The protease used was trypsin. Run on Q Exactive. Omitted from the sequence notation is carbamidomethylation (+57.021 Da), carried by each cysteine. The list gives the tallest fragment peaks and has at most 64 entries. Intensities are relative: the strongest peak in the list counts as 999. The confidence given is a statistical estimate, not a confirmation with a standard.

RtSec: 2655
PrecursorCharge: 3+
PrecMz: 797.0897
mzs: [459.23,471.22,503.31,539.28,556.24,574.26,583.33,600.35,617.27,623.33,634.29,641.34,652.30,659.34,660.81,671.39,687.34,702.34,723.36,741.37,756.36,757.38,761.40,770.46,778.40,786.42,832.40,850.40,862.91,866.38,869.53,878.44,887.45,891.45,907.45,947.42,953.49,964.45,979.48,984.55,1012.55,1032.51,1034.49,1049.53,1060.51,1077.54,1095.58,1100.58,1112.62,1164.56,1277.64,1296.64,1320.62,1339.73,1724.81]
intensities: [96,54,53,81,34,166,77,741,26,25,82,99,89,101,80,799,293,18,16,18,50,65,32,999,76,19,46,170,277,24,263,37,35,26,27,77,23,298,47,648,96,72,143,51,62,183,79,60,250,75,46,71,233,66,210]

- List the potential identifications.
  SIPTIM[+15.9949]DIYNLQDVVAPSQLR (0.99)

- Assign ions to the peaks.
    459.23 internal PTIM[+15.9949]
  471.22 internal NLQD
  574.26 internal PTIM[+15.9949]D
  583.33 y5-NH3+
  600.35 y5+
  641.34 b6-H2O+
  659.34 b6+
  671.39 y6+
  687.34 internal PTIM[+15.9949]DI
  756.36 b7-H2O+
  770.46 y7+
  869.53 y8+
  887.45 b8+
  984.55 y9+
  1032.51 b9-H2O+
  1095.58 y10-NH3+
  1112.62 y10+
  1164.56 b10+
  1277.64 b11+
  1339.73 y12+

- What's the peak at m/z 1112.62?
  The ion at m/z 1112.62 is y10+, corresponding to the last 10 residues (QDVVAPSQLR), charge 1+.

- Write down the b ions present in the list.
  b6, b8, b10 and b11.